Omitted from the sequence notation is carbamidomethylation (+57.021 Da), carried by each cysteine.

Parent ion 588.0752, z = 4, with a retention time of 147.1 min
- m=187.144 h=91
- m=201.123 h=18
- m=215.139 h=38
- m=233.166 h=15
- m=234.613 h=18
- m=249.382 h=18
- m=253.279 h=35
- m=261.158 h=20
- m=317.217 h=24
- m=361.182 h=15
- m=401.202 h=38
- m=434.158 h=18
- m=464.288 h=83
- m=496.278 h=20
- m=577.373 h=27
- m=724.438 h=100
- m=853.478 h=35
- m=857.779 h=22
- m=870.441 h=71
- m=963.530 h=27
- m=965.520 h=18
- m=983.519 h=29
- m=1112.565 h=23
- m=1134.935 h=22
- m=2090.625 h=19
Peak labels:
mz,ion
187.144,a2
215.139,b2
233.166,int(FL-28)
261.158,int(FL)
317.217,y3
401.202,b4
464.288,y4
496.278,b5-18
577.373,y5
724.438,y6
853.478,b8
Call: LTADLPELKTWDLEFLFGIK (90%)
Modified residues: none
Chemical formula: C113H173N23O31
Theoretical neutral mass: 2348.2668 Da
Precursor mass error: +2.1 ppm
Share of listed intensity explained: 58%
Backbone bonds with an ion: 7 of 19
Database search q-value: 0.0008
Precursor neutral mass: 2348.272 Da
Order not fixed by the main ion series: L1-T2, A3-D4, L5-L8, K9-E14, G18-K20

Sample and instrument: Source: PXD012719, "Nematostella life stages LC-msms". Sample: Nematostella vectensis. Protease: trypsin. The peptide ions were fragmented by HCD; the mass spectrometer was Q Exactive.